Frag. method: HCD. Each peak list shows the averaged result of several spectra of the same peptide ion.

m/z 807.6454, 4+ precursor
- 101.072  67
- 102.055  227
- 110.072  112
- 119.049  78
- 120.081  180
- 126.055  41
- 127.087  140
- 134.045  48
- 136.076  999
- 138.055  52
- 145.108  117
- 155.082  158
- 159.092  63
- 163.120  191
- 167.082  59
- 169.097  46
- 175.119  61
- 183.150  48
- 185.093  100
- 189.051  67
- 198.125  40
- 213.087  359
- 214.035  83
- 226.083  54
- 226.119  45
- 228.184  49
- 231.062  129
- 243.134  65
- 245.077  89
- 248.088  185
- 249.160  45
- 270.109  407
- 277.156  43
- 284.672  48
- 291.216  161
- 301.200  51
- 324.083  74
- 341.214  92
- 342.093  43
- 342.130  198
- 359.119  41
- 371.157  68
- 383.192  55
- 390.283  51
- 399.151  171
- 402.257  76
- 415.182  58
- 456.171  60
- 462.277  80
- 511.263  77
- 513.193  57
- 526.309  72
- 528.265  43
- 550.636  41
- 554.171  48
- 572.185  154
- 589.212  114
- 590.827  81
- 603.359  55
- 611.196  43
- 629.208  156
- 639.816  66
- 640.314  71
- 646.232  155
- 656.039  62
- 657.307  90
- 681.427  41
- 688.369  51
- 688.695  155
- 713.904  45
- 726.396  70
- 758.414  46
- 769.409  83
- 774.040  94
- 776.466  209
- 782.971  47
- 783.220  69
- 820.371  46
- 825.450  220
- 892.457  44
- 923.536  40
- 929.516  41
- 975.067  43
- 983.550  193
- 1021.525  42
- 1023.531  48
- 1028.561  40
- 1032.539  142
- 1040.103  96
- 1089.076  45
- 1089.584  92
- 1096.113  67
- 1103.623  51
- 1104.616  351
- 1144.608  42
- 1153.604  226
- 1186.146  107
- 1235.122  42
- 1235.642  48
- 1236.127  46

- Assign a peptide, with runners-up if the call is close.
  [iTRAQ4plex]-RTPS[Phospho]LLEQEVK[iTRAQ4plex]PSTELEYLGPDEND
Confidence: 85%
Lower-ranked matches: [iTRAQ4plex]-RT[Phospho]PSLLEQEVK[iTRAQ4plex]PSTELEYLGPDEND (prob. 10%)
The doubt is over which residue is modified.

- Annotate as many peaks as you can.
  101.072 -> imm(Q) | 102.055 -> imm(E) | 127.087 -> int(GP-CO) | 134.045 -> y1 | 136.076 -> imm(Y) | 145.108 -> cleaved tag | 155.082 -> int(GP) | 167.082 -> int(PS-H2O) | 185.093 -> int(PS) | 213.087 -> int(PD) | 231.062 -> y2-NH3 | 243.134 -> int(LE) | 245.077 -> int(DE) | 248.088 -> y2 | 249.160 -> int(YL-CO) | 270.109 -> int(GPD) | 277.156 -> int(YL) | 284.672 -> b4-H3PO4²⁺ | 341.214 -> b5-H3PO4²⁺ | 342.130 -> int(PDE) | 359.119 -> y3-H2O | 383.192 -> int(LGPD) | 399.151 -> int(GPDE) | 402.257 -> b2 | 415.182 -> int(PSTE) | 456.171 -> int(PDEN) | 462.277 -> b7-H3PO4²⁺ | 511.263 -> b7²⁺ | 526.309 -> b8-H3PO4²⁺ | 528.265 -> int(PSTEL) | 550.636 -> b11³⁺ | 572.185 -> y5-NH3 | 589.212 -> y5 | 590.827 -> b9-H3PO4²⁺ | 629.208 -> y6-NH3 | 639.816 -> b9²⁺ | 640.314 -> b9²⁺ iso1 | 646.232 -> y6 | 657.307 -> int(PSTELE) | 681.427 -> b5-H3PO4 | 688.695 -> b15³⁺ | 726.396 -> b16³⁺ | 769.409 -> b17³⁺ | 776.466 -> b11-H3PO4²⁺ | 825.450 -> b11²⁺ | 923.536 -> b7-H3PO4 | 983.550 -> b15-H3PO4²⁺ | 1021.525 -> b7 | 1023.531 -> b15-H2O²⁺ | 1032.539 -> b15²⁺ | 1040.103 -> b16-H3PO4²⁺ | 1089.076 -> b16²⁺ | 1089.584 -> b16²⁺ iso1 | 1104.616 -> b17-H3PO4²⁺ | 1144.608 -> b17-H2O²⁺ | 1153.604 -> b17²⁺ | 1186.146 -> b18-H3PO4²⁺ | 1235.122 -> b18²⁺ | 1235.642 -> b18²⁺ iso1 | 1236.127 -> b18²⁺ iso2

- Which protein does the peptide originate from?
  Solute carrier family 2, facilitated glucose transporter member 4 (Slc2a4, P14142), residues 485 to 509.